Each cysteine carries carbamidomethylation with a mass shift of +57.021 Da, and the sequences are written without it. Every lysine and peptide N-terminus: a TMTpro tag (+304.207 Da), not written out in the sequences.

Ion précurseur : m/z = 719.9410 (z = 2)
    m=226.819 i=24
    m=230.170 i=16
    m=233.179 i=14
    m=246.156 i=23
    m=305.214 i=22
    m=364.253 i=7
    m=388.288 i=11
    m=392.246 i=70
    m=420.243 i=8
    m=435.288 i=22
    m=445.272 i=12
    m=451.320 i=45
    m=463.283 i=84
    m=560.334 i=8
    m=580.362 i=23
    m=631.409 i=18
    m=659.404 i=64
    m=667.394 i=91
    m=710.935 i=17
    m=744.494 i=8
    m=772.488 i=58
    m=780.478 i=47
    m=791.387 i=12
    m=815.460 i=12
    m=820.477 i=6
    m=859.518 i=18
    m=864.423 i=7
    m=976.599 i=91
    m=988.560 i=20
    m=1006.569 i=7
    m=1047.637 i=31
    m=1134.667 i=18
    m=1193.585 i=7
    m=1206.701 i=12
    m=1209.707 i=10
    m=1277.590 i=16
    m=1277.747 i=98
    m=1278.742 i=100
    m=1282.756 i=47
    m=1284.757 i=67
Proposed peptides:
#1 SAPVISEK	0.99
PTMs: only the fixed ones
Theoretical neutral mass: 1437.8688 Da
Precursor mass error: -1.0 ppm
Share of listed intensity explained: 60%
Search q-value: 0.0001
From protein: Lipoprotein (Bd1913, Q6MLU2)
Position in protein: 59-66
Fragment annotation: tag ion at 305.214; a1+ at 364.253; b1+ at 392.246; a2+ at 435.288; b2-H2O+ at 445.272; y1+ at 451.320; b2+ at 463.283; b3+ at 560.334; y2+ at 580.362; a4+ at 631.409; b4+ at 659.404; y3+ at 667.394; prec-H2O++ at 710.935; a5+ at 744.494; b5+ at 772.488; y4+ at 780.478; b6+ at 859.518; y6+ at 976.599; b7+ at 988.560; y7+ at 1047.637

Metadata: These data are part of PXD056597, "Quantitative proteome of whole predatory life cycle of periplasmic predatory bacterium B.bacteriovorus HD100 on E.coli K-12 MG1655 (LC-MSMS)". Sample origin: Bdellovibrio bacteriovorus HD100. Recorded for this sample: strain: HD100 and K-12 MG1655; material: cell pellet; genotype: wild type; medium: Ca/HEPES buffer. Protease used: trypsin. MS used: Orbitrap Fusion Lumos.